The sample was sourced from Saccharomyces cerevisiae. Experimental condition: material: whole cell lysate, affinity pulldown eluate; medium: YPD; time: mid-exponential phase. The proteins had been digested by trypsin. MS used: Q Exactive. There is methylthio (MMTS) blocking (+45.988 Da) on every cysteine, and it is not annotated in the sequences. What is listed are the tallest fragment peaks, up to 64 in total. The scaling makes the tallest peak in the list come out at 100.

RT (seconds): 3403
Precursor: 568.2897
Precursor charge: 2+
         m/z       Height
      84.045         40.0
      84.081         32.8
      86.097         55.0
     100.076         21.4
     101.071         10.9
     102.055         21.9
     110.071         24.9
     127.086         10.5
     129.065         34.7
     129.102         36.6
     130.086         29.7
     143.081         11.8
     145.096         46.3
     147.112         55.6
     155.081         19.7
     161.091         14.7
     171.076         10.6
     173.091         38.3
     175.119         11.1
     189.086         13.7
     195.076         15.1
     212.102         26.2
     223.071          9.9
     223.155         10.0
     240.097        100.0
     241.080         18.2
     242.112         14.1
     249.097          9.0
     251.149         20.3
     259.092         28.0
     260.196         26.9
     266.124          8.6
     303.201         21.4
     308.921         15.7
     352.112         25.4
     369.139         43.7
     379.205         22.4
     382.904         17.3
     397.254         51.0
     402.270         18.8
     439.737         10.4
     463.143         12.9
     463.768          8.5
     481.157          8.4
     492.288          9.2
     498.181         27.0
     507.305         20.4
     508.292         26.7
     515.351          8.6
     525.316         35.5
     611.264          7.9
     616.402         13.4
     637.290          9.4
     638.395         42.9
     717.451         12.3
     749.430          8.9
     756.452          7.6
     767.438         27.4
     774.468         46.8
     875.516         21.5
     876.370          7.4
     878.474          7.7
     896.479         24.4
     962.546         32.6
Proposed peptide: [Gln->pyro-Glu]-QQEEIQHIK 0.99
Modified residues: cyclisation to pyroglutamate on the N-terminus | Elemental formula: C49H78N14O17 | Precursor error: -1.8 ppm | Matched intensity: 63% | Species: Saccharomyces cerevisiae | Measured neutral mass: 1134.565 Da | Stretches of unproven order: Q1-Q2
Marked peaks:
- a1+, 84.045
- Imm-K-NH3, 84.081
- Imm-L/I, 86.097
- Imm-Q, 101.071
- Imm-E, 102.055
- Imm-H, 110.071
- y1-H2O+, 129.102
- y1-NH3+, 130.086
- y1+, 147.112
- a2+, 212.102
- b2-NH3+, 223.071
- HI-CO internal, 223.155
- b2+, 240.097
- EE-H2O internal, 241.080
- HI internal, 251.149
- EE internal, 259.092
- y2+, 260.196
- QH internal, 266.124
- b3-NH3+, 352.112
- b3+, 369.139
- IQH internal, 379.205
- y3+, 397.254
- y7-H2O++, 439.737
- b4-NH3+, 481.157
- IQHI internal, 492.288
- b4+, 498.181
- y4-H2O+, 507.305
- y4+, 525.316
- b5+, 611.264
- y5+, 638.395
- y6-H2O+, 749.430
- y6+, 767.438
- y7-H2O+, 878.474
- y7+, 896.479
Apparently also in the isolation window: ATSTGTTIVGVK, 2+, precursor 567.82. Ions: b2+ 173.091, y3+ 303.201, y4+ 402.270, y5+ 515.351, y6+ 616.402, y7+ 717.451, y8+ 774.468, y9+ 875.516, y10+ 962.546